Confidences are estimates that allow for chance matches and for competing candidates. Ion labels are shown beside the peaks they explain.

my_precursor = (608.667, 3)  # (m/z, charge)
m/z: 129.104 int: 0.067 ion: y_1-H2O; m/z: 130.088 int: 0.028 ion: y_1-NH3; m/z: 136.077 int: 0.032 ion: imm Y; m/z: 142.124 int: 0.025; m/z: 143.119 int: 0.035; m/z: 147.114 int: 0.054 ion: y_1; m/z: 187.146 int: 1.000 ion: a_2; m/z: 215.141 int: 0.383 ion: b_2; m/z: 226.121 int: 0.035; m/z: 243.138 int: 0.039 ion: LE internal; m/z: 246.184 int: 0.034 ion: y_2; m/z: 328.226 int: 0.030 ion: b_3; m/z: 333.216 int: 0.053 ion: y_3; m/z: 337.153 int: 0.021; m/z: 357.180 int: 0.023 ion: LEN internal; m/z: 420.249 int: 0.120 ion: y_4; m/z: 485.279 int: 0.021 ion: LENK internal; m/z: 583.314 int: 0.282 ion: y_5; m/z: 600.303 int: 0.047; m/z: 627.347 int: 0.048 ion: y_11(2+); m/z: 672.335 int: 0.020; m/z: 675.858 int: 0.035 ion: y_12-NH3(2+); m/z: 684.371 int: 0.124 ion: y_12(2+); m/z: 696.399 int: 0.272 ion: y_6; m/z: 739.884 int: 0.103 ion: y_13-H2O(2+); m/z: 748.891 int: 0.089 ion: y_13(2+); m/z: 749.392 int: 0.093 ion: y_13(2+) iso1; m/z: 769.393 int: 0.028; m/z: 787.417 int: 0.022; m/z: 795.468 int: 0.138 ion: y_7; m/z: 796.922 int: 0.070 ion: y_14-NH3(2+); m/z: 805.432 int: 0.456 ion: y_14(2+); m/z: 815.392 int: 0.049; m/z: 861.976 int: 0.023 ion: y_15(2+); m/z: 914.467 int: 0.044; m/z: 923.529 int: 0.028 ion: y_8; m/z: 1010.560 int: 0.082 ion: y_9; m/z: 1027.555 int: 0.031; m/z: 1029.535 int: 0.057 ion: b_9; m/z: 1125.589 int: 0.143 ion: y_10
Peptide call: TLLENKDSQVIYSSVK
Probability: 99%
Chemical formula: C80H134N20O28 | Calculated mass: 1822.9676 Da | Matched intensity: 92% | Bond coverage: 15 of 15 | Protein: Fc receptor-like protein 2 (FCRL2, Q96LA5) | Position in protein: 491-506 | Species: Homo sapiens | Neutral mass: 1822.979 Da | Order taken from the database: none

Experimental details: Species sampled: Homo sapiens. Peptides were produced with trypsin as the protease. MS2 fragmentation method: HCD.